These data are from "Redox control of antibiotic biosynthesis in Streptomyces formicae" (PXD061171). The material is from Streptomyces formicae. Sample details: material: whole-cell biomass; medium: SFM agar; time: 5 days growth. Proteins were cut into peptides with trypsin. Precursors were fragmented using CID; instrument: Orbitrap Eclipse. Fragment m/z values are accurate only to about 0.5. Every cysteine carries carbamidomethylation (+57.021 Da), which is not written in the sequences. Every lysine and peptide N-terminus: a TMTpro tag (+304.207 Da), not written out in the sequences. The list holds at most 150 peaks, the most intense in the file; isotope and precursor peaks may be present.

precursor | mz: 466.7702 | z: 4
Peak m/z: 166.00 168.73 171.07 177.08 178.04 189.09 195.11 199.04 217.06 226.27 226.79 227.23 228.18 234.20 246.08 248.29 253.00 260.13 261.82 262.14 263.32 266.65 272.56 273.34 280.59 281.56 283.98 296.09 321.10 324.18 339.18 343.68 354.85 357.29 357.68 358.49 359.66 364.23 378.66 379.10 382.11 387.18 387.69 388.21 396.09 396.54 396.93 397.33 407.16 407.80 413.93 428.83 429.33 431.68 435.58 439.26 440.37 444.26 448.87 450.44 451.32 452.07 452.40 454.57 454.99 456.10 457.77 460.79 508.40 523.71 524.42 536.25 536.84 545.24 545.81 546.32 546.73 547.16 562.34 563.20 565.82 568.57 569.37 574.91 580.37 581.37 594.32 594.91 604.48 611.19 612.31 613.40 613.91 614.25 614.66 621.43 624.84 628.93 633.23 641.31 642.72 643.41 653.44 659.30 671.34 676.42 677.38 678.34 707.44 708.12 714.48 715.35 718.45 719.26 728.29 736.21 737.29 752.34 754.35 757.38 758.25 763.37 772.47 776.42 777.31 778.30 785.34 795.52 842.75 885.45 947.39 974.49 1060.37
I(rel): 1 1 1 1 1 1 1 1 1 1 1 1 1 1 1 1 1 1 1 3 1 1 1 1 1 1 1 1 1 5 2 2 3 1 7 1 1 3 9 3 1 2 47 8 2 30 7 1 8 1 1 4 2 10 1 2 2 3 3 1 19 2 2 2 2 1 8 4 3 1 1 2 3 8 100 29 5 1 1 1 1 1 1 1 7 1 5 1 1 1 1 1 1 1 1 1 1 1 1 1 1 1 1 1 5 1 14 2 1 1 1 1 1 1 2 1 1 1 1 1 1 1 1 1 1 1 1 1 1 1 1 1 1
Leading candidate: HRYDTLPPEK
Conf.: 95%
Could also be: none
Modified residues: only the fixed ones | Elemental formula: C72[13C]14H136N18[15N]4O23 | Monoisotopic mass: 1863.0500 Da | Precursor mass error: +0.9 ppm | Bond coverage: 4 of 9 | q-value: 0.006 | From protein: D-alanyl-D-alanine carboxypeptidase (KY5_7901, A0A291QMI9) | Protein positions: 172-181 | Taxon: Streptomyces formicae | Neutral mass: 1863.052 Da | Residues the ladder does not order: H1-T5, P8-E9
Annotated peaks:
y4²⁺: 387.69
b7³⁺: 396.54
y5²⁺: 444.26
y1: 451.32
b6-H2O²⁺: 536.84
b6²⁺: 545.81
b7²⁺: 594.32
y3: 677.38
y3 13C: 678.34